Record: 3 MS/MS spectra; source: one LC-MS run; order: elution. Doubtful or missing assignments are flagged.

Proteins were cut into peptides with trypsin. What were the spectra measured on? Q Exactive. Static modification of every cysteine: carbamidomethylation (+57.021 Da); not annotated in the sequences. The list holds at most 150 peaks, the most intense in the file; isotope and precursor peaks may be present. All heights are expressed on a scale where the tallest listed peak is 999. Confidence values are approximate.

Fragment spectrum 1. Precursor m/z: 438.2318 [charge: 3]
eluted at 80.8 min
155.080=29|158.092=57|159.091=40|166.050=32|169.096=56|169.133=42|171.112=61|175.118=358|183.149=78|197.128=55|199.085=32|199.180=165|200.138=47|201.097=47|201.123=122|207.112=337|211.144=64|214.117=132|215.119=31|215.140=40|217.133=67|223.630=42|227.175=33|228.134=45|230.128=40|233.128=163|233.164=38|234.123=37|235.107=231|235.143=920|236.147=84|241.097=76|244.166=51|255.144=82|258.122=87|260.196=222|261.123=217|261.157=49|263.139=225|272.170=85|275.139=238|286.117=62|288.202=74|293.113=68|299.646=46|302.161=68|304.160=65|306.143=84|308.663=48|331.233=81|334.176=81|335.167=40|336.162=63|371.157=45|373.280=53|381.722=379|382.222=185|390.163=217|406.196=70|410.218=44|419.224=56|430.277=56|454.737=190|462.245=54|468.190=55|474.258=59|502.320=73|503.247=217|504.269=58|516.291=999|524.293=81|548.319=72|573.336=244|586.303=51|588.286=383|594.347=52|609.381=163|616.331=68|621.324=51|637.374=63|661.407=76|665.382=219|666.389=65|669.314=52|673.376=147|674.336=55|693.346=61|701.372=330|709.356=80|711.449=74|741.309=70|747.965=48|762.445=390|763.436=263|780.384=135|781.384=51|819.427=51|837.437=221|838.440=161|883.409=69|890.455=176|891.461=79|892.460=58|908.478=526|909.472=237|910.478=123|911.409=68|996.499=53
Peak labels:
ion	m/z
y2 +LK	260.196
y3 +A	331.233
y8	837.437
y8²⁺	419.224
y9 +A	908.478
y9²⁺	454.737
y10²⁺ +V	504.269
y12²⁺ +AY	621.324
b3 +AAY	306.143
b8	741.309
y8-H2O	819.427
y8-H2O²⁺	410.218
y9-H2O	890.455
b7-H2O	586.303
y8+i	838.440
y9-H2O+i	891.461
y9-H2O+2i	892.460
Leading candidate: AAYVAGADLQALK with a sodium ion in place of a proton (+21.982 Da); the site is not settled
Assignment confidence: 0.40
Also possible: another sequence or form (0.60)
Precursor neutral mass: 1311.674 Da

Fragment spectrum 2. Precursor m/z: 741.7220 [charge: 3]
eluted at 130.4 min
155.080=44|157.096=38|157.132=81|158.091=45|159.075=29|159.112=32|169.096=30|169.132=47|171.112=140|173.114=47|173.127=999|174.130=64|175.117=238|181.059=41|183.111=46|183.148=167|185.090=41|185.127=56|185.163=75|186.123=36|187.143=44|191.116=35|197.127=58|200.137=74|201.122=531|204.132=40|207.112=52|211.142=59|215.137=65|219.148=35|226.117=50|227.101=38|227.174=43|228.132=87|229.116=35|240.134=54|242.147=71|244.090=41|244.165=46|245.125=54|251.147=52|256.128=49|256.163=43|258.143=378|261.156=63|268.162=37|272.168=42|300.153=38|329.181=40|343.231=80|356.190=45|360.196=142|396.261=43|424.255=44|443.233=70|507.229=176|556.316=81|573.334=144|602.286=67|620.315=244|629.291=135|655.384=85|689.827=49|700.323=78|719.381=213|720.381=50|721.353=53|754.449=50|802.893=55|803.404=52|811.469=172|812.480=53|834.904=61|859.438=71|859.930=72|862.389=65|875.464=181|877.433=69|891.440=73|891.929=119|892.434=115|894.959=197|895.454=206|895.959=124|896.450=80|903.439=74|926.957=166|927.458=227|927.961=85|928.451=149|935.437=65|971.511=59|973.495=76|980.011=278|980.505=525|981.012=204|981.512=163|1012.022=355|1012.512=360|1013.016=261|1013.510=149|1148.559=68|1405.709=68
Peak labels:
ion	m/z
y1 +R	175.117
y4 +GAG	360.196
y5 +M[Oxidation]	507.229
y6 +L	620.315
y7 +V	719.381
y9 +GV	875.464
y16²⁺	834.904
y17²⁺ +L	891.440
y18²⁺ +A	926.957
y20²⁺ +GI	1012.022
b2 +TV	201.122
b3 +G	258.143
y1-NH3	158.091
y5-CH4SO	443.233
y6-CH4SO	556.316
y7-CH4SO	655.384
y8-CH4SO	754.449
y9-CH4SO	811.469
y16-CH4SO²⁺	802.893
y17-CH4SO²⁺	859.438
y18-CH4SO²⁺	894.959
y20-CH4SO²⁺	980.011
b2-H2O	183.111
b3-H2O	240.134
b5-H2O	424.255
a2	173.127
parent-CH4SO³⁺	720.381
VG internal	157.096
IA-CO internal	157.132
GI internal	171.112
IA internal	185.127
LN-CO internal	200.137
LN internal	228.132
GIA internal	242.147
VGV internal	256.163
a2+i	174.130
y18-CH4SO²⁺+i	895.454
y18-CH4SO²⁺+2i	895.959
y18²⁺+i	927.458
y18²⁺+2i	927.961
y20-CH4SO²⁺+i	980.505
y20-CH4SO²⁺+2i	981.012
y20-CH4SO²⁺+3i	981.512
Leading candidate: TVGIALNLESDNVGVVLM[Oxidation]GAGR with a sodium ion in place of a proton (+21.982 Da); the site is not settled
Assignment confidence: 0.90
Also possible: none found
Precursor neutral mass: 2222.144 Da

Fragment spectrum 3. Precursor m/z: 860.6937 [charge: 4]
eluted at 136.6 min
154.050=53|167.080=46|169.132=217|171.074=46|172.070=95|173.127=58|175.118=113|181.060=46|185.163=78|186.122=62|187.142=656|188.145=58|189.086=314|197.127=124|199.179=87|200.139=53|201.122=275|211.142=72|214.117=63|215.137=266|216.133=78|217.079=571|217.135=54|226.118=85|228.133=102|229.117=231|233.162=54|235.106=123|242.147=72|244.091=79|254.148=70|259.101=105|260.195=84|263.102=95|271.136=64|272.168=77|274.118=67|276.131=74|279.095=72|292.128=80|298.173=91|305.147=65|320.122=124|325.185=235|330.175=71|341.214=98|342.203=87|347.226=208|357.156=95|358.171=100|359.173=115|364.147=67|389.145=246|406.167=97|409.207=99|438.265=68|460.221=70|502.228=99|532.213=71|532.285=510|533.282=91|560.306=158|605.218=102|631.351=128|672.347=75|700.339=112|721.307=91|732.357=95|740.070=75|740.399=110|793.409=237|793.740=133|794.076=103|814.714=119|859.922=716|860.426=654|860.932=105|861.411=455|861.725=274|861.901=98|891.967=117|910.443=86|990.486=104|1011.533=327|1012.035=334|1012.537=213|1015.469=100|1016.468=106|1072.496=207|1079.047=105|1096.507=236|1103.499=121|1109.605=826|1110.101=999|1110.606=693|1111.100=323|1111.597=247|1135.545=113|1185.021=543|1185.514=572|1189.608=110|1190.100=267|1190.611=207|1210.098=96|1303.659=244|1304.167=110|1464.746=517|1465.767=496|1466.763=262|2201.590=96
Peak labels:
ion	m/z
y2 +LK	260.195
y12	1464.746
y18²⁺	1011.533
y20²⁺ +PV	1109.605
y20³⁺	740.070
y21²⁺ +C	1189.608
y21³⁺	793.409
y23²⁺ +DL	1303.659
b2 +SE	217.079
b3 +F	364.147
b7	721.307
b6-NH3	605.218
a2	189.086
VGA internal	228.133
GAL internal	242.147
PVG internal	254.148
SGN internal	259.101
GNV internal	271.136
FSG-H2O internal	274.118
FSG internal	292.128
PVGA internal	325.185
VGAL internal	341.214
CPV internal	357.156
SGNV internal	358.171
DLC internal	389.145
FSGN internal	406.167
PVGAL internal	438.265
IDLC internal	502.228
y20³⁺+i	740.399
y21³⁺+i	793.740
y21³⁺+2i	794.076
y18²⁺+i	1012.035
y18²⁺+2i	1012.537
y20²⁺+i	1110.101
y20²⁺+2i	1110.606
y20²⁺+3i	1111.100
y21²⁺+i	1190.100
y21²⁺+2i	1190.611
y23²⁺+i	1304.167
Leading candidate: SEFSGNVIDLCPVGALTSKPYAFSARPWELK
Assignment confidence: 0.90
Also possible: none found
Formula: C157H239N39O46S
Error: +5.1 ppm
Precursor neutral mass: 3438.746 Da